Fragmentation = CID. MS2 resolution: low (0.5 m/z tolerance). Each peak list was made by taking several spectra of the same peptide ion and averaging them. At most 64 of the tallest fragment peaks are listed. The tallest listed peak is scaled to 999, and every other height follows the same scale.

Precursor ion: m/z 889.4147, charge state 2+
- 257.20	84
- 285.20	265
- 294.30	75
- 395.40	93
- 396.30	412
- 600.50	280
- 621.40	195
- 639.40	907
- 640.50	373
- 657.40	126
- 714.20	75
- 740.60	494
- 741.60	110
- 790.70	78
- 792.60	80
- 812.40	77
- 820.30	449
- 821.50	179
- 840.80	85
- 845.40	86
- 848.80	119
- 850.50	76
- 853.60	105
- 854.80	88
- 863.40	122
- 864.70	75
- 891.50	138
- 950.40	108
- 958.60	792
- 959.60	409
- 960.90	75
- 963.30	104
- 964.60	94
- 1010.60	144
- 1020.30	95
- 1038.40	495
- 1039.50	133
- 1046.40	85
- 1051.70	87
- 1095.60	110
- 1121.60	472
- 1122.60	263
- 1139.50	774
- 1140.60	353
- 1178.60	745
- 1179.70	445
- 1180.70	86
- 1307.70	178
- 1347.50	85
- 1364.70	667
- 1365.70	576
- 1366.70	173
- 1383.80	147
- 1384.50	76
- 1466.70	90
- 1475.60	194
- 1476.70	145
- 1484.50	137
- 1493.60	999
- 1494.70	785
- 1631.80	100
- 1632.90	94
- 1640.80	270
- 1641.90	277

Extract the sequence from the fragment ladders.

The precursor m/z of 889.4147 at charge 2+ translates to a neutral mass of 1776.815 Da.

From the C-terminus, the y series, with water plus one proton (19.018) as its origin:
y2 294.30: +275.28 = possibly F + K/Q, or K/Q + M(+15.99) (order not shown)
y3 395.40: +101.10 = T
y5 639.40: +244.00 = possibly D + E, or F + P, or L/I + M, or M(+15.99) + P (order not shown)
y6 740.60: +101.20 = T
y8 958.60: +218.00 = possibly A + F, or A + M(+15.99), or C + D, or M + S (order not shown)
y9 1121.60: +163.00 = Y
y10 1178.60: +57.00 = G
y11 1307.70: +129.10 = E
y12 1364.70: +57.00 = G
y13 1493.60: +128.90 = E
y14 1640.80: +147.20 = F
From the last y ion to the intact peptide (MH+): 137.02 = H

Reading from the N-terminal end, the b series starts at a proton (1.007):
b2 285.20: +284.19 = possibly F + H, or H + M(+15.99), or K/Q + R (order not shown)
b? 657.40: +372.20 = tentatively W + W
b? 820.30: +162.90 = Y
b? 891.50: +71.20 = A
b? 1038.40: +146.90 = F
b? 1139.50: +101.10 = T
b? 1631.80: +492.30 = unidentified residues
The gap from the last b ion to the whole peptide (MH+, less water) is 128.01, which corresponds to K/Q

Given the precursor mass, the b ion at 1631.80 and the y ion at 294.30 break bonds that are 147.27 apart: F

So far the sequence reads HFEGEGYAFT[gap 244.00]TF(K/Q), with masses in place of the unread parts.

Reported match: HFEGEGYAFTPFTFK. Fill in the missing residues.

244.00 Da is PF, whose residues add up to 244.121.
Whole peptide: calculated 1776.815 Da, measured 1776.815.

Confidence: very high
Explained peaks:
  294.30 y2
  395.40 y3
  639.40 y5
  740.60 y6
  958.60 y8
  1121.60 y9
  1178.60 y10
  1307.70 y11
  1364.70 y12
  1493.60 y13
  1640.80 y14
  285.20 b2
  657.40 b6
  820.30 b7
  891.50 b8
  1038.40 b9
  1139.50 b10
  1631.80 b14
  621.40 y5-H2O
  396.30 b3-H2O
  1466.70 b13-H2O
  257.20 a2
  863.40 a8
  640.50 y5+i
  741.60 y6+i
  959.60 y8+i
  1039.50 b9+i
  1122.60 y9+i
  1140.60 b10+i
  1179.70 y10+i
  1365.70 y12+i
  1494.70 y13+i
  1632.90 b14+i
  1641.90 y14+i